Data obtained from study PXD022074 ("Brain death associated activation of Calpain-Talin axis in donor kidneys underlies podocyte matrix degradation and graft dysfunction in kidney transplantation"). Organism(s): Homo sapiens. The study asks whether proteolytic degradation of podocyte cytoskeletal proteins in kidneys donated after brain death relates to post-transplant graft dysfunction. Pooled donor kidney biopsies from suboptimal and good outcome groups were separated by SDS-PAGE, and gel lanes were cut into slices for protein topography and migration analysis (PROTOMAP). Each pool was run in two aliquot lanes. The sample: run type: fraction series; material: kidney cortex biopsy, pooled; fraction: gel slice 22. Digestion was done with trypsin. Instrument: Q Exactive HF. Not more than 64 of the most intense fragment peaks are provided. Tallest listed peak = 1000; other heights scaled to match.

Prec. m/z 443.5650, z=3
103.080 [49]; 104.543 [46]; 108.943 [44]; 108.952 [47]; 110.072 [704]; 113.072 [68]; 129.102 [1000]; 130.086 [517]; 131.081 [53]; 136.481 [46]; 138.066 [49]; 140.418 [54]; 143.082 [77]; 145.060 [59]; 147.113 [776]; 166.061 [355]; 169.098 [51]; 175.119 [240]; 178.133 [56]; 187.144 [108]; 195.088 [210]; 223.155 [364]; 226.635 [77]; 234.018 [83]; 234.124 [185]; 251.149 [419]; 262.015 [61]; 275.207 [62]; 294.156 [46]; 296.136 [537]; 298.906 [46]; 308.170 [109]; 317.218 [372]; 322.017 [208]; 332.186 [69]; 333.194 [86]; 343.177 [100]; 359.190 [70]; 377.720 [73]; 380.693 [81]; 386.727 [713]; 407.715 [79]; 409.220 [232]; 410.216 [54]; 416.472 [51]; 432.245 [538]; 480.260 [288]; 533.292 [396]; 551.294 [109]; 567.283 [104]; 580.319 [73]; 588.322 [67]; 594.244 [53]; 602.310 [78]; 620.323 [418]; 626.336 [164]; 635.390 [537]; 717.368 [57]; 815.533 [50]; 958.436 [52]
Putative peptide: TGHIAAGTSTN[Deamidated]GIK (0.99)
Molecular formula: C55H93N17O21
Calculated monoisotopic mass: 1327.6732 Da
Precursor mass error: -0.0 ppm
Precursor neutral mass: 1327.673 Da
Order taken from the database: T1-H3, G7-T8, G12-I13
Annotation: {"Imm-H": 110.07, "y1-H2O": 129.10, "y1-NH3": 130.09, "a2": 131.08, "internal-AA": 143.08, "y1": 147.11, "internal-GH": 195.09, "internal-HI-CO": 223.16, "internal-HI": 251.15, "b3": 296.14, "internal-GHI": 308.17, "y3": 317.22, "y8-H2O^2+": 380.69, "b4": 409.22, "y4": 432.25, "b5": 480.26, "y5": 533.29, "b6": 551.29, "y6-H2O": 602.31, "y6": 620.32}